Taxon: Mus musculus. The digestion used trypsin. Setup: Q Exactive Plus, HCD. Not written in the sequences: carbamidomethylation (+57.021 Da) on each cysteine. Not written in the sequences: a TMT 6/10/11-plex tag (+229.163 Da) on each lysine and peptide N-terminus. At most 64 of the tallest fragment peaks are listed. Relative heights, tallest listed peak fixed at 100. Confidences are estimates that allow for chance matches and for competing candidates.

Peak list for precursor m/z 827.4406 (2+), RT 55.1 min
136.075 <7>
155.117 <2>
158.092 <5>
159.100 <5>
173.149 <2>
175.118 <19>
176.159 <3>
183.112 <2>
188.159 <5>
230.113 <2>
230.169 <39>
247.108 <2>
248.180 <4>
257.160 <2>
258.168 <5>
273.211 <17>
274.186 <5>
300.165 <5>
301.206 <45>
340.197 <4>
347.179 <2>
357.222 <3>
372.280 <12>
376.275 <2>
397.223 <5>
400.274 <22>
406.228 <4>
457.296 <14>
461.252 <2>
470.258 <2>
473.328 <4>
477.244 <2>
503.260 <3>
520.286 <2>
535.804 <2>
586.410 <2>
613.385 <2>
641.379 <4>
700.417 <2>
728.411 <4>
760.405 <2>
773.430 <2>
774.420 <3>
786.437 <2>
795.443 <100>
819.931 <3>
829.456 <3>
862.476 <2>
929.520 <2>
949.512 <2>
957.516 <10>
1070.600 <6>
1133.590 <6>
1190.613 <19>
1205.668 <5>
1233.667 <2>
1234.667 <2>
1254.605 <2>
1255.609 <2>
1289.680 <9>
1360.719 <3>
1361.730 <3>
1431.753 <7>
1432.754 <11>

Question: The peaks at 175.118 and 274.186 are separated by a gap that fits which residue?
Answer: Observed difference: 99.068. Matching residue: valine (V). Residue mass: 99.068.

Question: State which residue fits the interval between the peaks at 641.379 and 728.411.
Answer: The spacing comes out at 87.032. That corresponds to serine (S), residue mass 87.032.

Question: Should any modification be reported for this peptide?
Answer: Yes. What should be reported: oxidation on M11.

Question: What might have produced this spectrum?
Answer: AVGPSSTQLYM[+15.9949]VR [high, 99%]

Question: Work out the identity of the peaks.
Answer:
  795.443 p-64^2
  301.206 b1
  230.169 intact tag
  400.274 b2
  175.118 y1
  1190.613 y11-64
  273.211 a1
  457.296 b3
  372.280 a2
  957.516 b8
  1289.680 y12-64
  136.075 imm(Y)
  1070.600 b9
  1133.590 y10-64
  1205.668 a10
  274.186 y2
  158.092 y1-17
  728.411 b6
  641.379 b5
  829.456 b7
  357.222 y3-64
  1255.609 y11 isotope
  949.512 y8-64
  257.160 y2-17
  1234.667 b10 isotope
  862.476 y7-64
  1233.667 b10
  613.385 a5
  520.286 y4-64
  1254.605 y11
  929.520 a8
  700.417 a6

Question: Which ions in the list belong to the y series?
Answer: y1, y2 and y11.